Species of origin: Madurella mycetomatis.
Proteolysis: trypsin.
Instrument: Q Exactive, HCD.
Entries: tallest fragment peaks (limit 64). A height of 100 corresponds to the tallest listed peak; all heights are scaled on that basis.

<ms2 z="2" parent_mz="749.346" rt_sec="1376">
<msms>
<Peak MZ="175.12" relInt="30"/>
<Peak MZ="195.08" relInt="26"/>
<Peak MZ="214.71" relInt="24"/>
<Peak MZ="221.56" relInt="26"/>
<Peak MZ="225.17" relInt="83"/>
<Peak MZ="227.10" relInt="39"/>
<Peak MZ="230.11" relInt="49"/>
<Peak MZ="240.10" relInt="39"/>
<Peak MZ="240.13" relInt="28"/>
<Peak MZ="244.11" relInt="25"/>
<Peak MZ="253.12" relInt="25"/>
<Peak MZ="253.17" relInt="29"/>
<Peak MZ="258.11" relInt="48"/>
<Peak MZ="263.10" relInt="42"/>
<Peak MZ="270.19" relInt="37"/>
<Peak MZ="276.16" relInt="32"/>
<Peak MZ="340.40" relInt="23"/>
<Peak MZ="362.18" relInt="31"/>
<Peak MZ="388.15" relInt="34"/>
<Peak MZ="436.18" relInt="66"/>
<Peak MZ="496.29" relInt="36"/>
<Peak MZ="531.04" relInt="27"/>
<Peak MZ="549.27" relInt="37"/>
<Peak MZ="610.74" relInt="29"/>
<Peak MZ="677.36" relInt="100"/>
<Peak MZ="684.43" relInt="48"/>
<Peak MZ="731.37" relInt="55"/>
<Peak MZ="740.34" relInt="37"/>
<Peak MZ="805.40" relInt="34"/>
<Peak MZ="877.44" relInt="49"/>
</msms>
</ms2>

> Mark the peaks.
230.11 a_2, 240.10 b_2-H2O, 258.11 b_2, 276.16 y_2, 388.15 b_3-NH3, 436.18 y_3, 549.27 y_4, 677.36 y_5, 740.34 p-H2O++, 877.44 y_7

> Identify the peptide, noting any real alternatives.
#1 QEFSEAEKLC[Carbamidomethyl]EK | very high

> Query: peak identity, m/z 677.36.
m/z: 677.36 | Ion: y_5 | Description: the last 5 residues (KLCEK), charge 1+

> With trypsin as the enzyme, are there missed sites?
1 left uncut: after K8.